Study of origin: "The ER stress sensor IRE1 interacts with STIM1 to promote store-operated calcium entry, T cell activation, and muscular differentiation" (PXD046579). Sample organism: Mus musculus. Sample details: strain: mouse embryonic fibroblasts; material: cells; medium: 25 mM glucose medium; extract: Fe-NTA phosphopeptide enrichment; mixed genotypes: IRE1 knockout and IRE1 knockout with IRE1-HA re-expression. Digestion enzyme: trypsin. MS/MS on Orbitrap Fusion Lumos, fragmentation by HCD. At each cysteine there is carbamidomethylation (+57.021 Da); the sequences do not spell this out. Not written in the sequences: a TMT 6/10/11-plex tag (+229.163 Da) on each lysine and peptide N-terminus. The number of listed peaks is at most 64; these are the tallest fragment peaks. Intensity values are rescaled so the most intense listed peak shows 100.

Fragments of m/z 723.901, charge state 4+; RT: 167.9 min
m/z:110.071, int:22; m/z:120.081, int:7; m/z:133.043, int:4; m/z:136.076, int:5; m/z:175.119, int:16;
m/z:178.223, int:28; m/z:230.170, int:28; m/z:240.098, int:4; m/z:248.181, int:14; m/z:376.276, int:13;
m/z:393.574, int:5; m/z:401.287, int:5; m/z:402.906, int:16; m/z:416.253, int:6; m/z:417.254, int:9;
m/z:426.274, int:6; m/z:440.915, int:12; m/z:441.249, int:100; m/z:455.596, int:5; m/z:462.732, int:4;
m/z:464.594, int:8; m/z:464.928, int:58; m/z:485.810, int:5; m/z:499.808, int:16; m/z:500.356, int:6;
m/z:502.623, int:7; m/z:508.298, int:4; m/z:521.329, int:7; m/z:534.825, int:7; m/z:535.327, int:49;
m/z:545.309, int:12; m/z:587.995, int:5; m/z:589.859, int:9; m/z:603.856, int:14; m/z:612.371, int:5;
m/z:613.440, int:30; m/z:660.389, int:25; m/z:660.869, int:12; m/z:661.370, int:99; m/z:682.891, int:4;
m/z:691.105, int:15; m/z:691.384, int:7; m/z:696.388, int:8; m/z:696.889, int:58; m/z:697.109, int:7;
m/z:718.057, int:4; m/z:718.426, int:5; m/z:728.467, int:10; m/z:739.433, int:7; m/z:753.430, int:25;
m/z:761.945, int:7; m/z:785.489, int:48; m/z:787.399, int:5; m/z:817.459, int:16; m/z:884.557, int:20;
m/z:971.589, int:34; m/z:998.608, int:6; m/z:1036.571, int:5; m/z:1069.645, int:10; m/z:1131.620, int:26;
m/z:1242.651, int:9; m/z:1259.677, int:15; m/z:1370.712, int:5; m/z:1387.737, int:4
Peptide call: KTYFAHDALQQCSVGDIVLLR - 99%
Modifications: only the fixed ones; Chemical formula: C124[13C]8H212N32[15N]2O36S; Cleavages seen: 17 of 20; From protein: Small ribosomal subunit protein uS17m (Mrps17, Q9CQE3); Location: 47-67; Taxon: Mus musculus; Observed mass: 2891.575 Da; Residues whose order the peaks leave open: K1-Y3
Labelled peaks: 110.071 [immonium H], 120.081 [immonium F], 133.043 [immonium C(cam)], 136.076 [immonium Y], 175.119 [y_1], 230.170 [intact tag], 401.287 [y_3], 402.906 [b_6+++], 426.274 [b_3++], 441.249 [b_7+++], 464.928 [b_8+++], 499.808 [b_4++], 500.356 [y_4], 502.623 [b_9+++], 535.327 [b_5++], 545.309 [b_10+++], 587.995 [b_11+++], 603.856 [b_6++], 613.440 [y_5], 661.370 [b_7++], 696.889 [b_8++], 728.467 [y_6], 753.430 [b_9++], 785.489 [y_7], 817.459 [b_10++], 884.557 [y_8], 971.589 [y_9], 998.608 [b_4], 1069.645 [b_5], 1131.620 [y_10], 1242.651 [y_11-NH3], 1259.677 [y_11], 1370.712 [y_12-NH3], 1387.737 [y_12]